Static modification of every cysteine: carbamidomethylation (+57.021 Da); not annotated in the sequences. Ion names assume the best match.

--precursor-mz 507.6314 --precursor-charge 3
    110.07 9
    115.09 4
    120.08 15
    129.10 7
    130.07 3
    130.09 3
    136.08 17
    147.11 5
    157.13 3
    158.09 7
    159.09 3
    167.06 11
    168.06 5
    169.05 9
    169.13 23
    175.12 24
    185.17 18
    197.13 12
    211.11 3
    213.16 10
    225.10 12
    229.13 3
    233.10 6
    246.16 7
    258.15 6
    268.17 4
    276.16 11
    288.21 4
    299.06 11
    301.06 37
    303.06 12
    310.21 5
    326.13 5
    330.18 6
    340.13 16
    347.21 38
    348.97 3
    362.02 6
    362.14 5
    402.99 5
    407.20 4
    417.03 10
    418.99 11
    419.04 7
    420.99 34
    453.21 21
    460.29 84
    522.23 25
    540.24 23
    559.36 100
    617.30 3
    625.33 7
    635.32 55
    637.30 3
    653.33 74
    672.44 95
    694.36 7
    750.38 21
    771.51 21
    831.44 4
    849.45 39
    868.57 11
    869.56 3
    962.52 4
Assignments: 559.36 is y5, 672.44 is y6, 460.29 is y4, 653.33 is b6, 635.32 is b6-18, 849.45 is b8, 347.21 is y3, 522.23 is b5-18, 175.12 is y1, 540.24 is b5, 169.13 is internal-PV-28, 750.38 is b7, 453.21 is b4, 771.51 is y7, 185.17 is internal-VL-28, 340.13 is b3, 225.10 is b2, 197.13 is internal-PV, 868.57 is y8, 213.16 is internal-VL, 110.07 is immonium H, 625.33 is a6, 158.09 is y1-17, 246.16 is y2, 330.18 is y3-17, 310.21 is internal-LPV, 831.44 is b8-18, 229.13 is y2-17
Hits:
  SHDISLPVLVLTAR (99%)
Elemental formula: C68H117N19O20; Monoisotopic mass: 1519.8722 Da; Mass error: +0.1 ppm; Share of listed intensity explained: 73%; Bonds covered: 12 of 13; Precursor neutral mass: 1519.872 Da; Residues whose order the peaks leave open: S1-H2

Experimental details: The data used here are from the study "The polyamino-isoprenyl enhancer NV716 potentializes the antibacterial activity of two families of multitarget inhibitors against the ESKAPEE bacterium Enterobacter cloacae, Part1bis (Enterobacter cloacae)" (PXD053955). The sample was sourced from Enterobacter cloacae. The sample: strain: ATCC 23355; material: cell lysate; extract: streptavidin enrichment of click-labelled proteins. The protein sample was treated with trypsin for digestion. Instrument = Q Exactive Plus. Fragment peaks have been charge-reduced to 1+ wherever their charge could be determined.